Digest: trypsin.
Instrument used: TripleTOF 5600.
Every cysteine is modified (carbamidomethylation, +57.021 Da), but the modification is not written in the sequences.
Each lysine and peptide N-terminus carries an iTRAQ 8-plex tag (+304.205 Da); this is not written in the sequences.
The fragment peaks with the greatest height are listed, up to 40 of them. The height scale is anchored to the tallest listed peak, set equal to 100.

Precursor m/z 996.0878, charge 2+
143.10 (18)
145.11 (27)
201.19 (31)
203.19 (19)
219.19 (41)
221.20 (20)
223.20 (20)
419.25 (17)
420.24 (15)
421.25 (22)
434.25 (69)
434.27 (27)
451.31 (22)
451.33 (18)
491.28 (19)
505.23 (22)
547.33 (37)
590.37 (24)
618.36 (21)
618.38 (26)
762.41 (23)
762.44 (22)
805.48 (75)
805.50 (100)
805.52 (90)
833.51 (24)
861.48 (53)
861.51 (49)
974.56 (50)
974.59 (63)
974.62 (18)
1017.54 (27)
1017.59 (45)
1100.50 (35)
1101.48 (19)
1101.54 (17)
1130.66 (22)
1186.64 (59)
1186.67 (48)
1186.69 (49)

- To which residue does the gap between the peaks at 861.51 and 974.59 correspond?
  The gap equals 113.08 and corresponds to leucine or isoleucine (L/I), which has a residue mass of 113.08.

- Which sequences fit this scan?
  EIASGVIPDPGSLK (99%)

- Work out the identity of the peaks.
  y5 = 805.50 | b1 = 434.25 | b7 = 974.59 | b6 = 861.51 | b9 = 1186.67 | y7 = 1017.59 | b2 = 547.33 | b3 = 618.38 | a6 = 833.51 | y8 = 1130.66 | b5 = 762.44 | y1 = 451.33